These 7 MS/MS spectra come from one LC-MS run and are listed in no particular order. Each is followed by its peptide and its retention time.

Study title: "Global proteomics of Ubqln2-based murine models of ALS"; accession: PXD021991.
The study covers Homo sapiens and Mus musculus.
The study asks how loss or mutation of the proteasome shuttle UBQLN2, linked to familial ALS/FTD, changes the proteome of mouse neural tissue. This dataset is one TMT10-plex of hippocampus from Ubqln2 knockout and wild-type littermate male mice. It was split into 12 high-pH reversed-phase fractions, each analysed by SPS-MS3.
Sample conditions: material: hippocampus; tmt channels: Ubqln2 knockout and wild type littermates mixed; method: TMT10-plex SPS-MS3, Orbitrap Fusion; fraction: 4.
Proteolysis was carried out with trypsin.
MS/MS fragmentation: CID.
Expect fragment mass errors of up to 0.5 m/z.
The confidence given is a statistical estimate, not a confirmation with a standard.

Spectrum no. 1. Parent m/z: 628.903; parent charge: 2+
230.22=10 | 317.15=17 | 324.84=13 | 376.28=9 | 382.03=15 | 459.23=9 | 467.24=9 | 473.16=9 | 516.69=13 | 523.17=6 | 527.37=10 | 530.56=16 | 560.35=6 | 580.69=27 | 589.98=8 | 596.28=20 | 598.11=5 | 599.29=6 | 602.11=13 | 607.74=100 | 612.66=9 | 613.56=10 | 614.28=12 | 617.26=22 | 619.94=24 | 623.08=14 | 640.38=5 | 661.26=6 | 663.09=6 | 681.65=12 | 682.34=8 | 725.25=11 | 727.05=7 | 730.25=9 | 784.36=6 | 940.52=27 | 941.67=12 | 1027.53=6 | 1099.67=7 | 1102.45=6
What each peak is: 376.28 [y1], 473.16 [y2], 617.26 [y4], 730.25 [y5], 940.52 [y7], 317.15 [b1], 527.37 [b3], 640.38 [b4], 784.36 [b6], 599.29 [y4-H2O], 619.94 [precursor-H2O 2+], 941.67 [y7 isotope]
Rank 1: [TMT6plex]-SPILSGPK[TMT6plex]
Estimated probability: 0.99
Elution time: 72.7 minutes

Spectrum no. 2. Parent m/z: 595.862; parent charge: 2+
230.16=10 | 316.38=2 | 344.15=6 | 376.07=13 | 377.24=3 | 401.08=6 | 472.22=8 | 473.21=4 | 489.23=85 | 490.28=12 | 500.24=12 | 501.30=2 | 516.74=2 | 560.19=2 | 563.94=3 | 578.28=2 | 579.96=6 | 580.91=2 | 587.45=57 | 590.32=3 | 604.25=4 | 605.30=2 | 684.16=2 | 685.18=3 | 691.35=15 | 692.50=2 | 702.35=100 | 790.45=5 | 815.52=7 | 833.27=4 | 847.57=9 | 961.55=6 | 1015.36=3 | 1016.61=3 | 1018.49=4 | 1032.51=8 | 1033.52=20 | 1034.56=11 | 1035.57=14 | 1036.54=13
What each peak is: 376.07 [y1], 489.23 [y2], 604.25 [y3], 691.35 [y4], 790.45 [y5], 847.57 [y6], 344.15 [b1], 401.08 [b2], 500.24 [b3], 702.35 [b5], 815.52 [b6], 684.16 [b5-H2O], 685.18 [b5-NH3], 472.22 [a3], 377.24 [y1 isotope], 490.28 [y2 isotope], 501.30 [b3 isotope], 692.50 [y4 isotope]
Rank 1: [TMT6plex]-NGVSDIK[TMT6plex]
Estimated probability: 0.99
Elution time: 37.6 minutes

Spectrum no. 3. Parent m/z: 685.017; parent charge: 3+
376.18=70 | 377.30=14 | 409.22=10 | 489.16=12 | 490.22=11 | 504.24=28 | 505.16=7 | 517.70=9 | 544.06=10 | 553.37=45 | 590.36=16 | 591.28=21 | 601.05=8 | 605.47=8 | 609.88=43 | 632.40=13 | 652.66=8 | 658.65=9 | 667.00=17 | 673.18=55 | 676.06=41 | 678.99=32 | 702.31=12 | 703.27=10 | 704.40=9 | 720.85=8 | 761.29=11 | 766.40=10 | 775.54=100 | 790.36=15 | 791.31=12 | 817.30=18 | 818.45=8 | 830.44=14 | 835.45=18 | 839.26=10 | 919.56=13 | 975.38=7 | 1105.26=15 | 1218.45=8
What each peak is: 376.18 [y1], 504.24 [y2], 605.47 [y3], 835.45 [y5], 761.29 [y12 2+], 790.36 [b6], 517.70 [b8 2+], 1105.26 [b9], 553.37 [b9 2+], 1218.45 [b10], 609.88 [b10 2+], 775.54 [b13 2+], 839.26 [b14 2+], 601.05 [b10-H2O 2+], 766.40 [b13-H2O 2+], 830.44 [b14-H2O 2+], 632.40 [y9 2+ or b4], 702.31 [y4-H2O or y11-H2O 2+], 678.99 [precursor-H2O 3+], 377.30 [y1 isotope]
Rank 1: [TMT6plex]-SSEVGTDEALDDTQK[TMT6plex]
Estimated probability: 0.99
Elution time: 60.7 minutes

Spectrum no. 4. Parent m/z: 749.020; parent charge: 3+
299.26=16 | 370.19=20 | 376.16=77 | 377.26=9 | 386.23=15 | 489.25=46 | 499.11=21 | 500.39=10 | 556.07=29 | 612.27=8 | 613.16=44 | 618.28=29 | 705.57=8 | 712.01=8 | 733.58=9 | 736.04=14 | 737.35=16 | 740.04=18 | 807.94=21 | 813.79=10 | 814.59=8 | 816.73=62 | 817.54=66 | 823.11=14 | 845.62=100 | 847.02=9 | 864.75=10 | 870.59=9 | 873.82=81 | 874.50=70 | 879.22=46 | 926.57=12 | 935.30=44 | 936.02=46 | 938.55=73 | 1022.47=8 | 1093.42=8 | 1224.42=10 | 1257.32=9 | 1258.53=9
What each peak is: 376.16 [y1], 489.25 [y2], 618.28 [y3], 612.27 [y9 2+], 740.04 [y12 2+], 816.73 [y14 2+], 845.62 [y15 2+], 873.82 [y16 2+], 938.55 [y17 2+], 370.19 [b5], 499.11 [b6], 556.07 [b7], 613.16 [b8], 1093.42 [b14], 1224.42 [b15], 879.22 [b20 2+], 935.30 [b21 2+], 807.94 [y14-H2O 2+], 926.57 [b21-H2O 2+], 377.26 [y1 isotope]
Rank 1: [Acetyl]-AAGGAEGGPGPSAAMGDC[Carbamidomethyl]AEIK[TMT6plex]
Estimated probability: 0.99
Elution time: 87.7 minutes

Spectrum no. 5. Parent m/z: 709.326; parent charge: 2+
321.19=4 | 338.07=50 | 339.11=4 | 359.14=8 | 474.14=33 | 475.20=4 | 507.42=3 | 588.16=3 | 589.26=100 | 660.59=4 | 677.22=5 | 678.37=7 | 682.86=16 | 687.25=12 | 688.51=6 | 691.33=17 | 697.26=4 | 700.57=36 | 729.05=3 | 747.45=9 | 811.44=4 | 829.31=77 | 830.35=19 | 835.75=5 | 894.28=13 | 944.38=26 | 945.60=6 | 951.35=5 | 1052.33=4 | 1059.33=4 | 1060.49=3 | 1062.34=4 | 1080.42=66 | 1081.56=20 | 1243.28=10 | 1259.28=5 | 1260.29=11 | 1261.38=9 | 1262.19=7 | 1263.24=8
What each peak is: 338.07 [y2], 829.31 [y7], 944.38 [y8], 1059.33 [y9], 359.14 [b1], 474.14 [b2], 589.26 [b3], 747.45 [b5], 894.28 [b6], 951.35 [b7], 1080.42 [b8], 1243.28 [b9], 321.19 [y2-NH3], 811.44 [y7-H2O], 1062.34 [b8-H2O], 1052.33 [a8], 700.57 [precursor-H2O 2+], 475.20 [b2 isotope], 830.35 [y7 isotope], 1060.49 [y9 isotope], 1081.56 [b8 isotope]
Rank 1: [TMT6plex]-EDDGTFGEYR
Estimated probability: 0.99
Elution time: 33.6 minutes

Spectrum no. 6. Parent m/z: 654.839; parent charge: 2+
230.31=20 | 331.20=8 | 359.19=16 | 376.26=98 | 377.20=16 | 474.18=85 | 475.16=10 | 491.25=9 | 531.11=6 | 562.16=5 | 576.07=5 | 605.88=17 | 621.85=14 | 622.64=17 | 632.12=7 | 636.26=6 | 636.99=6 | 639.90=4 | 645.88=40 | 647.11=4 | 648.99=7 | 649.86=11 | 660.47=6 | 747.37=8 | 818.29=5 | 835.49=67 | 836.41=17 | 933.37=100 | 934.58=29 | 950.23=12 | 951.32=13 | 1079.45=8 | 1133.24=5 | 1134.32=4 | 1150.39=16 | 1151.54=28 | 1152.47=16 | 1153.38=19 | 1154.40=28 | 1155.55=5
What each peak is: 376.26 [y1], 491.25 [y2], 835.49 [y6], 359.19 [b1], 474.18 [b2], 531.11 [b3], 660.47 [b4], 747.37 [b5], 933.37 [b7], 331.20 [a1], 645.88 [precursor-H2O 2+], 377.20 [y1 isotope], 475.16 [b2 isotope], 836.41 [y6 isotope]
Rank 1: [TMT6plex]-EDGESADK[TMT6plex]
Estimated probability: 0.99
Elution time: 10.8 minutes

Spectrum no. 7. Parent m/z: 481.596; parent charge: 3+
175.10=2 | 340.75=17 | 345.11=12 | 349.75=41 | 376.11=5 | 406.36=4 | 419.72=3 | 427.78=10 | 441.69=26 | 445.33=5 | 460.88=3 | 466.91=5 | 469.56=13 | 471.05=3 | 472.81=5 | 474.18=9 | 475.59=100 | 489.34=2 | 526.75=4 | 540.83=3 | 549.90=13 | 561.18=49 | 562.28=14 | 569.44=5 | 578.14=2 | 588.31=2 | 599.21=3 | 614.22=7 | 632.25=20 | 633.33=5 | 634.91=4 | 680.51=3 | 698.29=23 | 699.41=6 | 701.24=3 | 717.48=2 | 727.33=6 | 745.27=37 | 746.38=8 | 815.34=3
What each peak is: 175.10 [y1], 474.18 [y3], 561.18 [y4], 698.29 [y5], 349.75 [y5 2+], 406.36 [y6 2+], 549.90 [y8 2+], 345.11 [b1], 632.25 [b3], 745.27 [b4], 441.69 [b5 2+], 578.14 [b7 2+], 634.91 [b8 2+], 340.75 [y5-H2O 2+], 614.22 [b3-H2O], 727.33 [b4-H2O], 475.59 [precursor-H2O 3+], 562.28 [y4 isotope], 633.33 [b3 isotope], 699.41 [y5 isotope], 746.38 [b4 isotope]
Rank 1: [TMT6plex]-DWTIHSWIR
Estimated probability: 0.99
Elution time: 113.3 minutes